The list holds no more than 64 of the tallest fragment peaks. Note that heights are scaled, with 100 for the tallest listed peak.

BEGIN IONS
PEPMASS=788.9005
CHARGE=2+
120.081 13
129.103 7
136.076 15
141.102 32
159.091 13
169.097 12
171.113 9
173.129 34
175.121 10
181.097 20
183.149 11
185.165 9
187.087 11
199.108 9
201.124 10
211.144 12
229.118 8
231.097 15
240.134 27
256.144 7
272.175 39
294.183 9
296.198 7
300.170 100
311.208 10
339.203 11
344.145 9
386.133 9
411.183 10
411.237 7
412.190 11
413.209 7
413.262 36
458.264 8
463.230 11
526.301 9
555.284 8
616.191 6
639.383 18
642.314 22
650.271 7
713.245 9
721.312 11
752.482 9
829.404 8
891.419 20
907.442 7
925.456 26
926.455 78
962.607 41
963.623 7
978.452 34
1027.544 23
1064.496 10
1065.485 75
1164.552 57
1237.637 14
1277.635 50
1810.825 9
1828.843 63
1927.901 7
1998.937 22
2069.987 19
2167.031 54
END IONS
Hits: no reliable match
Neutral mass: 1575.786 Da

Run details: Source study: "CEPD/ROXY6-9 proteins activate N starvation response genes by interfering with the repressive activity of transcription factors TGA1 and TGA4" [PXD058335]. In terms of species, the sample is from Arabidopsis thaliana. Digestion of the proteins employed trypsin. The instrument was Q Exactive HF. Note that fragments of known charge are reported as if singly charged.